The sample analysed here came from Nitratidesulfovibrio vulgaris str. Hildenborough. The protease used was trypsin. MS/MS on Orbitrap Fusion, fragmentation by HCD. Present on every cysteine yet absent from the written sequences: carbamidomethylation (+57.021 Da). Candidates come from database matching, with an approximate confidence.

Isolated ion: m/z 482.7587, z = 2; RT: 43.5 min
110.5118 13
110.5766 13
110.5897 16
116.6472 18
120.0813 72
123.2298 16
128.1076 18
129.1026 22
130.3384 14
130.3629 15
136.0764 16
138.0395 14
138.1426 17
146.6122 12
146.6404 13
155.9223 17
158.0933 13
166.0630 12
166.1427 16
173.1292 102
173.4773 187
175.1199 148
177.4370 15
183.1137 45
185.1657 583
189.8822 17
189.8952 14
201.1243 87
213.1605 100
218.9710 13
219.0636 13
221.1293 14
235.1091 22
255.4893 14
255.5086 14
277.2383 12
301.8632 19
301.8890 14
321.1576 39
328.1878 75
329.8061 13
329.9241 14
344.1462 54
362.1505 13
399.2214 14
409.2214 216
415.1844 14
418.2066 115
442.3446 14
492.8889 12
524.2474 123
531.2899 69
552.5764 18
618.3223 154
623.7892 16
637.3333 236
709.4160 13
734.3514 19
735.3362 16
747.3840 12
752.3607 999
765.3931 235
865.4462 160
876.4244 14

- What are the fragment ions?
  - y6, 752.3607
- a2, 185.1657
- y5, 637.3333
- y3, 409.2214
- y7, 865.4462
- y1, 175.1199
- y4, 524.2474
- b2, 213.1605
- b3, 328.1878
- internal-DLD, 344.1462
- y2-NH3, 321.1576
- internal-AY, 235.1091
- y6-H2O, 734.3514
- immonium Y, 136.0764
- y6-NH3, 735.3362
- internal-DLDA, 415.1844
- y1-NH3, 158.0933

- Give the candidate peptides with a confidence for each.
  VIDLDAYR, 0.99
Another precursor seems to contribute: VTFSLGADR, charge 2, m/z 483.26; its peaks: b2 201.1243, y4 418.2066, y5 531.2899, y6 618.3223, y7 765.3931